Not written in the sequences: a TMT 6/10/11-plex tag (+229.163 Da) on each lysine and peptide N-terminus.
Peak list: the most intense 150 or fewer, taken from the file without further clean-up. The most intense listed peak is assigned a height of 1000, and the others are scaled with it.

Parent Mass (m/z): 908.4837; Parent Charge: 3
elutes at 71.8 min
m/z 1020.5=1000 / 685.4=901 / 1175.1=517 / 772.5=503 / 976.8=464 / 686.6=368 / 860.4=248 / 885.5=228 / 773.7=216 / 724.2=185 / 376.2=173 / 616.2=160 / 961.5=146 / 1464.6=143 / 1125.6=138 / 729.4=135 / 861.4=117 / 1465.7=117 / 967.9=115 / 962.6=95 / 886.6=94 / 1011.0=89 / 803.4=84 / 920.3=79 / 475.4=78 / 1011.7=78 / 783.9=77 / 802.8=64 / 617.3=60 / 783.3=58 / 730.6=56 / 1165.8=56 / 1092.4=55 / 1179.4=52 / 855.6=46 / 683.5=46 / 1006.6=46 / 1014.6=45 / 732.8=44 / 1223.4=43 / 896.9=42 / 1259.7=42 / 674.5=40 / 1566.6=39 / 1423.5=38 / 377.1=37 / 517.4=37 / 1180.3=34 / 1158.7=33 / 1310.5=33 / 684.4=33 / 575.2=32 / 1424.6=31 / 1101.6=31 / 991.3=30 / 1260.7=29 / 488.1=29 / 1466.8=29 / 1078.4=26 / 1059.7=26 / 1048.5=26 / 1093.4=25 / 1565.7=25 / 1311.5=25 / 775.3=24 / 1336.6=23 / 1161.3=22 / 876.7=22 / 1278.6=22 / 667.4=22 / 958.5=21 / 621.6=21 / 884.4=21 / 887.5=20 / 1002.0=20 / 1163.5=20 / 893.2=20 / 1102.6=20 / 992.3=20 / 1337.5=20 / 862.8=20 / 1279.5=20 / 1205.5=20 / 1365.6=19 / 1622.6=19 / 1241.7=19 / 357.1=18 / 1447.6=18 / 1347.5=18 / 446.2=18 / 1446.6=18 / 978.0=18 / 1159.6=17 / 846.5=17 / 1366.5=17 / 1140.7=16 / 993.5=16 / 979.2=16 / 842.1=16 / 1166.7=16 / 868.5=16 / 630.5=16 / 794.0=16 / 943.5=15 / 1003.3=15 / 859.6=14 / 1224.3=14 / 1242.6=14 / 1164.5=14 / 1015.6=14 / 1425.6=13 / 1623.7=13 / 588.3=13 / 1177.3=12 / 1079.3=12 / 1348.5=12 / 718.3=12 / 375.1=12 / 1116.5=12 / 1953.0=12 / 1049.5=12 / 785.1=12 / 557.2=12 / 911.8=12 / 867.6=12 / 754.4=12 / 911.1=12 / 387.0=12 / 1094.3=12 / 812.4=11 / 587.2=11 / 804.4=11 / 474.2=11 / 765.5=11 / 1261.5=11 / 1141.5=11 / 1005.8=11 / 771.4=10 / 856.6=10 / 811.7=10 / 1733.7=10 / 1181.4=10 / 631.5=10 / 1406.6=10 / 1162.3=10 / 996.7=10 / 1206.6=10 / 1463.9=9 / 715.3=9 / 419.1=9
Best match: TDAVLMTSDDSVTGSELSPLVK
Confidence: 99%
PTMs: only the fixed ones
Theoretical neutral mass: 2722.4352 Da
Intensity explained: 64%
Cleavages seen: 18 of 21
From protein: Histone-lysine N-methyltransferase SETD2 (SETD2, Q9BYW2)
Residues: 691-712
Organism: Homo sapiens
Neutral mass: 2722.429 Da
Stretches of unproven order: T1-A3, P19-L20
Assignments:
* 1020.5 = b18++
* 685.4 = y4+
* 772.5 = y5+
* 976.8 = b17++
* 686.6 = y4+ 13C
* 860.4 = b6+
* 885.5 = y6+
* 376.2 = y1+
* 616.2 = b4+
* 961.5 = b7+
* 1464.6 = b12+
* 729.4 = b5+
* 861.4 = b6+ 13C
* 1465.7 = b12+ 13C
* 967.9 = b17-H2O++ or b17-NH3++
* 962.6 = b7+ 13C
* 886.6 = y6+ 13C
* 1011.0 = b18-H2O++
* 475.4 = y2+
* 802.8 = b14-H2O++
* 617.3 = b4+ 13C
* 783.3 = b13++
* 730.6 = b5+ 13C
* 683.5 = b11++
* 1014.6 = y7+
* 732.8 = b12++
* 1259.7 = y10+
* 377.1 = y1+ 13C
* 517.4 = b3+
* 1158.7 = y9+
* 1101.6 = y8+
* 1260.7 = y10+ 13C
* 1048.5 = b8+
* 1565.7 = b13+
* 1278.6 = b10+
* 667.4 = y4-H2O+
* 1163.5 = b9+
* 1102.6 = y8+ 13C
* 1279.5 = b10+ 13C
* 1159.6 = y9+ 13C
* 1164.5 = b9+ 13C
* 1015.6 = y7+ 13C
* 1049.5 = b8+ 13C

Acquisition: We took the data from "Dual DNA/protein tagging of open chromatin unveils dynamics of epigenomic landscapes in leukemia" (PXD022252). Sample from Homo sapiens. The study introduces iDAPT, a combined transposase/peroxidase method that tags DNA and proteins at accessible chromatin, and uses iDAPT-MS to identify proteins bound to open chromatin. It was applied to human leukemia cell lines, including granulocytic differentiation of acute promyelocytic leukemia cells. Conditions are multiplexed by TMT labelling within each run. Biotin-labelled nuclear lysates enriched on streptavidin beads, on-bead LysC/trypsin digestion, TMT labelling, pooling, basic reversed-phase fractionation into 24 fractions; nanoLC on Accucore C18, Orbitrap Fusion with SPS-MS3 TMT quantification. Recorded for this sample: material: nuclear lysate; extract: streptavidin enrichment of biotin-tagged chromatin proteins. The peptides result from digestion with trypsin. Measured on LTQ Orbitrap (CID). MS2 resolution: low (0.5 m/z tolerance).